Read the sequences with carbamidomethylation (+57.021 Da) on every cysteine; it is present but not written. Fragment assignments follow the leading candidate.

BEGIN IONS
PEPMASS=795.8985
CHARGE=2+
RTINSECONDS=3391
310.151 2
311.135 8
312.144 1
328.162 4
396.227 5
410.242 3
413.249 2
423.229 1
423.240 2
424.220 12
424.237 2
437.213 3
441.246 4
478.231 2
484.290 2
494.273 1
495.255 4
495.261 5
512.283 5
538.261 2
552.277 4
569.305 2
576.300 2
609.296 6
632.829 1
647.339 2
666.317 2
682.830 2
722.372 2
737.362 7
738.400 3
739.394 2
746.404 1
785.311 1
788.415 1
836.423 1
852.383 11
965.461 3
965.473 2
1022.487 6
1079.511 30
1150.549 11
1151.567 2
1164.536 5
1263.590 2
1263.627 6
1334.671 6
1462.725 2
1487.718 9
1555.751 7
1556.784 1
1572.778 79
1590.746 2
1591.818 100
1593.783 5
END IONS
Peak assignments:
310.15  b3-18
311.14  b3-17
328.16  b3
413.25  a4
423.24  b4-18
424.22  b4-17
437.21  y3
441.25  b4
484.29  a5
494.27  b5-18
495.26  b5-17
512.28  b5
538.26  y4
552.28  b6-17
569.31  b6
609.30  b7-17
666.32  y5
737.36  y6
836.42  b9-18
852.38  y7
965.47  y8
1022.49  y9
1079.51  y10
1150.55  y11
1263.63  y12
1334.67  y13
1462.73  y14
Assignment: QQALAGGIDAQTFDR
Reliability: very high
Chemical formula: C67H107N21O24 | Monoisotopic mass: 1589.7798 Da | Bond coverage: 12 of 14

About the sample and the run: Digest: trypsin. Note that the instrument was timsTOF HT.